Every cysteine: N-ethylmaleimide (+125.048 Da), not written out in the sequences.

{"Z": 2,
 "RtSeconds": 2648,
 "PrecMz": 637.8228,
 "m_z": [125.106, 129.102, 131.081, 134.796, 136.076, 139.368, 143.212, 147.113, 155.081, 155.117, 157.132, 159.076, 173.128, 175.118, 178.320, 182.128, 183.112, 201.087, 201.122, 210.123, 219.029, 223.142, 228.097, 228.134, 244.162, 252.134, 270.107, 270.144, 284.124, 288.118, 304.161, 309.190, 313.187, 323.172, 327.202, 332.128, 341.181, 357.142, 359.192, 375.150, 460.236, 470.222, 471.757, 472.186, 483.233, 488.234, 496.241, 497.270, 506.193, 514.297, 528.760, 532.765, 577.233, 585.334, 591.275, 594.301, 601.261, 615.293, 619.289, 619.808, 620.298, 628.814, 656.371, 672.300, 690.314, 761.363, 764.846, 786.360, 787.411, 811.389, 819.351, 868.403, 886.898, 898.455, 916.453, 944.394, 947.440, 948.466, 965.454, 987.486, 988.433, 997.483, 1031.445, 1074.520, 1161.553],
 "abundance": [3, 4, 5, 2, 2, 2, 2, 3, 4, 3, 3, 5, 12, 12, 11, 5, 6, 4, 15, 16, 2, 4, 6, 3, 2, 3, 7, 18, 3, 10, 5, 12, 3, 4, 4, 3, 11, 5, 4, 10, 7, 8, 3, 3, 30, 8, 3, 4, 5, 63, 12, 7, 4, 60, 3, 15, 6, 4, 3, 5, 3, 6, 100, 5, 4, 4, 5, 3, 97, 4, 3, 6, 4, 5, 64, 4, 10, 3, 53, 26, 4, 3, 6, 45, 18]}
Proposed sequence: LSSAEMAAPIER (prob. 0.99)
Modifications: none
Calculated mass: 1273.6336 Da
Backbone bonds with an ion: 10 of 11
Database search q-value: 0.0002
Order taken from the database: P9-I10
Peak labels: [(175.118, "y1 +R"), (304.161, "y2 +E"), (514.297, "y4 +PI"), (585.334, "y5 +A"), (656.371, "y6 +A"), (787.411, "y7 +M"), (916.453, "y8 +E"), (987.486, "y9 +A"), (1074.520, "y10 +S"), (1161.553, "y11 +S"), (201.122, "b2 +LS"), (359.192, "b4 +SA"), (488.234, "b5 +E"), (690.314, "b7 +MA"), (497.270, "y4-NH3"), (528.760, "y10-H2O++"), (183.112, "b2-H2O"), (270.144, "b3-H2O"), (341.181, "b4-H2O"), (470.222, "b5-H2O"), (601.261, "b6-H2O"), (672.300, "b7-H2O"), (173.128, "a2"), (460.236, "a5"), (628.814, "p-H2O++"), (131.081, "internal-SA-CO"), (159.076, "internal-SA"), (201.087, "internal-AE"), (270.107, "internal-SAE-H2O"), (288.118, "internal-SAE"), (332.128, "internal-AEM"), (375.150, "internal-SSAE")]

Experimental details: Organisms in this study: Yarrowia lipolytica and Rhodotorula toruloides. The sample: strain: IFO0880; material: cells; method: label-free data-dependent acquisition, Orbitrap Fusion Lumos. Digestion protease: trypsin. MS2 fragmentation method: HCD.